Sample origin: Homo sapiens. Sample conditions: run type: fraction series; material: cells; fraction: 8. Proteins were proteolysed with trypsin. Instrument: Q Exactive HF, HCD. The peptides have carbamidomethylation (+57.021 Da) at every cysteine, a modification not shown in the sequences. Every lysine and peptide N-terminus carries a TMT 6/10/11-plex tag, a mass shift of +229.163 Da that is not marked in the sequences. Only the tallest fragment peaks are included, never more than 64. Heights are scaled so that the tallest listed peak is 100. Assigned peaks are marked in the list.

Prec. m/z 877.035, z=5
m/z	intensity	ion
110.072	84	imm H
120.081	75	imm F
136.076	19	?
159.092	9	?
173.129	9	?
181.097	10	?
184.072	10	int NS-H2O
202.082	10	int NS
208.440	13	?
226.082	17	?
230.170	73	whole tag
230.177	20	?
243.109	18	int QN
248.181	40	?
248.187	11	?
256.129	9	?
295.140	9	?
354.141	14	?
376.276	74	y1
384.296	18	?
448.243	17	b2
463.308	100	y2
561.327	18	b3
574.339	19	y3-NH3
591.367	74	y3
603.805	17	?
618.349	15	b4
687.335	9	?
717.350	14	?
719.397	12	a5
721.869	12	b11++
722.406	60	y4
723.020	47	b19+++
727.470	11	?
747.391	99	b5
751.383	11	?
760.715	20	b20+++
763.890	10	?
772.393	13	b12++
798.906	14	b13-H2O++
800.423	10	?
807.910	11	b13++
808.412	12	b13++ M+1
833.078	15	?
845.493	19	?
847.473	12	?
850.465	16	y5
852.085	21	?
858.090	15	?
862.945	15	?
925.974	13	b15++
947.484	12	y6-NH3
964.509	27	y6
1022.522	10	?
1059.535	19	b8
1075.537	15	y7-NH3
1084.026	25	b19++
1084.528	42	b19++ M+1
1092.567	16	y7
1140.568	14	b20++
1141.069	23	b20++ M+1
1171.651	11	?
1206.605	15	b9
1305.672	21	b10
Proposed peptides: {"SMIGEPTNFVHTAHVGSGDLFSGMNSVSSIQNQMQSK": 0.99}
Backbone bonds with an ion: 20 of 36
Protein: CDC42 small effector protein 2 (CDC42SE2, Q9NRR3)
Species: Homo sapiens